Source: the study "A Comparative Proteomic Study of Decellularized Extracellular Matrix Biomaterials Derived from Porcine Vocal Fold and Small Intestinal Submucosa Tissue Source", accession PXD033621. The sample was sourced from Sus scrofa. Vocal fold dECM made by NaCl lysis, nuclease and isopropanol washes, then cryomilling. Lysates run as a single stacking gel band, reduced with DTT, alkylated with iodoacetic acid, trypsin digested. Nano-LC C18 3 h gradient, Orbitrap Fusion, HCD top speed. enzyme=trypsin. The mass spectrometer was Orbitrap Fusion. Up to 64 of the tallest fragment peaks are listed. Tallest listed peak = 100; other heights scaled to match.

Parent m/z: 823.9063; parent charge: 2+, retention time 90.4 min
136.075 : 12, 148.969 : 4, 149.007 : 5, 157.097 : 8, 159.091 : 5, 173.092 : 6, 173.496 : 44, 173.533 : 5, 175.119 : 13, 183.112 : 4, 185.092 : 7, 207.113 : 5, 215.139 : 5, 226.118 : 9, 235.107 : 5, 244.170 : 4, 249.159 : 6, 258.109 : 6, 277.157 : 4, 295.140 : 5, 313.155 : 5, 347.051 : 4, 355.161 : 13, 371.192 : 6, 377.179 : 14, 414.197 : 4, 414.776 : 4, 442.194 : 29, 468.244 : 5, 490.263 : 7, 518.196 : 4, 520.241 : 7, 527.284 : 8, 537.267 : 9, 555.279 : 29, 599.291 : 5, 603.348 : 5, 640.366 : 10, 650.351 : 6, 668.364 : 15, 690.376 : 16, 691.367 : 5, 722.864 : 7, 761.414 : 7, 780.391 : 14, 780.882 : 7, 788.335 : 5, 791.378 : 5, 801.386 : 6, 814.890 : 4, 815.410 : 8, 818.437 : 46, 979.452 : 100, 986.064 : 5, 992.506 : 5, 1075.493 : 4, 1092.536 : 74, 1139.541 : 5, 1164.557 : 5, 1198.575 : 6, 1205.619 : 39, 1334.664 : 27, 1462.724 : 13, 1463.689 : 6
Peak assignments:
ion	m/z
y1	175.119
y3	377.179
y4	490.263
y5	603.348
y6	690.376
y7	761.414
y8	818.437
y9	979.452
y10	1092.536
y11	1205.619
y12	1334.664
y13	1462.724
y14 2+	780.391
b2	185.092
b3	313.155
b4	442.194
b5	555.279
b6	668.364
y13-H2O 2+	722.864
b3-H2O	295.140
b5-H2O	537.267
b6-H2O	650.351
b11-H2O	1139.541
a2	157.097
a4	414.197
a5	527.284
a6	640.366
int(PQ)	226.118
int(QE)	258.109
int(PQE)	355.161
int(QEL)	371.192
int(PQEL)	468.244
Candidate sequences:
* SPQELLC[Carboxymethyl]GASLISDR 99%
Theoretical neutral mass: 1645.7981 Da
Precursor mass error: -0.1 ppm
Matched intensity: 73%
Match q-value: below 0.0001
Neutral mass: 1645.798 Da
Stretches of unproven order: S13-D14